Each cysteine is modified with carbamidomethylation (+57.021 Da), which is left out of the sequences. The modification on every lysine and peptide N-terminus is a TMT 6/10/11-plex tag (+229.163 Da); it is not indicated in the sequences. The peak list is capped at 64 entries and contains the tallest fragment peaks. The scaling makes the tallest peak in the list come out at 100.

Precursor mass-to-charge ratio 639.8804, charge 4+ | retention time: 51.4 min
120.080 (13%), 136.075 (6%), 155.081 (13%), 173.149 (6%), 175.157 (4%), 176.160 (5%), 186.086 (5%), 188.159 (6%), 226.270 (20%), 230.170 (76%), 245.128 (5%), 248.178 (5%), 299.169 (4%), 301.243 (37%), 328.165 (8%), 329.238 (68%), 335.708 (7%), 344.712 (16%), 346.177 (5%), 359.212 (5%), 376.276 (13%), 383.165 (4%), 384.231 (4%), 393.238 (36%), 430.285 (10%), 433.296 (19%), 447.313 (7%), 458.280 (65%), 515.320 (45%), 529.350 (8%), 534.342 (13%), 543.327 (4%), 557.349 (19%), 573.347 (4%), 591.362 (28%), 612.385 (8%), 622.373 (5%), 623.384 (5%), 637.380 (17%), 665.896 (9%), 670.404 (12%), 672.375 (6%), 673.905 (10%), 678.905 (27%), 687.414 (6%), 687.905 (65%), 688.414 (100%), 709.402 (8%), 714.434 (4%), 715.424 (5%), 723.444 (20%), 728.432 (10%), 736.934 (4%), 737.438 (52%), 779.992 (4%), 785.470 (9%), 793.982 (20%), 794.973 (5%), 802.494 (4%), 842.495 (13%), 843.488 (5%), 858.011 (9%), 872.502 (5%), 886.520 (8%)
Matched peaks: 376.28 y1 +K, 433.30 y2 +G, 534.34 y3 +T, 591.36 y4 +G, 688.41 y5 +P, 344.71 y5(2+), 785.47 y6 +P, 393.24 y6(2+), 842.50 y7 +G, 359.21 b1 +E, 543.33 b3 +AL, 672.38 b4 +E, 515.32 b5(2+) +K, 637.38 b7(2+) +PF, 687.91 b8(2+) +T, 737.44 b9(2+) +V, 793.98 b10(2+) +I, 858.01 b11(2+) +Q, 886.52 b12(2+) +G, 670.40 y5-H2O, 335.71 y5-H2O(2+), 384.23 y6-H2O(2+), 678.91 b8-H2O(2+), 728.43 b9-H2O(2+), 155.08 internal GP, 186.09 internal QG, 245.13 internal PF, 299.17 internal IQG, 328.17 internal PFT-H2O, 346.18 internal PFT, 120.08 immonium F, 230.17 intact tag
Interpretation: EALEKPFTVIQGPPGTGK (99%)
Formula: C109[13C]12H197N24[15N]3O32 | Calculated monoisotopic mass: 2555.4932 Da | Precursor error: -0.3 ppm | Backbone bonds with an ion: 15 of 17 | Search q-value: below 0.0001 | Protein: 3'-5' exoribonuclease HELZ2 (HELZ2, Q9BYK8) | Taxon: Homo sapiens | Observed mass: 2555.492 Da | Order not shown by the fragments: A2-L3, P6-F7

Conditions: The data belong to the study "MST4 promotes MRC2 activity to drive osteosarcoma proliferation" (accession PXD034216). The sample was prepared from Homo sapiens. Conditions of this sample: strain: SaOS-2; material: osteosarcoma cells; tmt mix: MST4 overexpression and empty vector control, three replicates each. Digestion of the proteins employed trypsin. MS instrument: Orbitrap Fusion | fragmentation: HCD.